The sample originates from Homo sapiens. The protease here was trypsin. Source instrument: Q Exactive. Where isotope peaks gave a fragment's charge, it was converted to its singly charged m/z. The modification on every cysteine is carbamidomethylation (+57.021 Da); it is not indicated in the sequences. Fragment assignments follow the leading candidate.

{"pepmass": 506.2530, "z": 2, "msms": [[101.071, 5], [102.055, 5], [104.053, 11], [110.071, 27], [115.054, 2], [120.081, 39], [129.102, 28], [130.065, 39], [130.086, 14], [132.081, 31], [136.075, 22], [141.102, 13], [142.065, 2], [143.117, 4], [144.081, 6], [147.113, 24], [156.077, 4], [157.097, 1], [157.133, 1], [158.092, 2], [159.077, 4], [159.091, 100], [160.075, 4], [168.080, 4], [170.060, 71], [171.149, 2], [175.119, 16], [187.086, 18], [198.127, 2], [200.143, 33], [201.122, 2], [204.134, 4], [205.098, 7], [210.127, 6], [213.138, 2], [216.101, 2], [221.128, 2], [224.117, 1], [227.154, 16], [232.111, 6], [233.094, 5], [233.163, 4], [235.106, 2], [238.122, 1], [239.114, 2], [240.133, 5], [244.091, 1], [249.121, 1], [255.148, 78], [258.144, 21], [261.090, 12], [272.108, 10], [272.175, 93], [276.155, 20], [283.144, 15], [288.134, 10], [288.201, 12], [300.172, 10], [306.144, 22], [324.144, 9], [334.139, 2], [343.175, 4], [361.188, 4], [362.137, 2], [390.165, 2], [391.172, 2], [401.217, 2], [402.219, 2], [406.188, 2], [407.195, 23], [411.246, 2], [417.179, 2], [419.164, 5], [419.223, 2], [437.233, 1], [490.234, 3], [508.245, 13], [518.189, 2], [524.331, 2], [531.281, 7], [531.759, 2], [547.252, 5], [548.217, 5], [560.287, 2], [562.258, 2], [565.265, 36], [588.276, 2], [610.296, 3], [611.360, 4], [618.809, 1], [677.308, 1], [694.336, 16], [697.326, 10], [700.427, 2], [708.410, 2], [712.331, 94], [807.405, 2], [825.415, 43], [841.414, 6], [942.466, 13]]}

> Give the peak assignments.
m/z 159.091: immonium W
m/z 712.331: y6
m/z 272.175: a2
m/z 825.415: y7
m/z 120.081: immonium F
m/z 565.265: y5
m/z 129.102: y1-H2O
m/z 147.113: y1
m/z 407.195: y3
m/z 306.144: internal FGT
m/z 258.144: y2-H2O
m/z 276.155: y2
m/z 130.086: y1-NH3
m/z 508.245: y4
m/z 261.090: internal ME
m/z 104.053: immonium M
m/z 288.134: internal FGT-H2O
m/z 300.172: b2
m/z 205.098: internal FG
m/z 233.094: internal TM
m/z 547.252: y5-H2O
m/z 102.055: immonium E
m/z 159.077: internal GT
m/z 490.234: y4-H2O
m/z 807.405: y7-H2O
m/z 390.165: y3-NH3
m/z 362.137: internal TME

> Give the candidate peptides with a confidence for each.
WLFGTMEK
ID confidence: secure, 99%
Close rivals: none found

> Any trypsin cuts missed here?
Missed cleavages: none.

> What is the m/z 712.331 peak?
The signal at m/z 712.331 corresponds to y6, namely the last 6 residues (FGTMEK), charge 1+.

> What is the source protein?
Choline kinase alpha (CHKA, P35790), residues 248 to 255.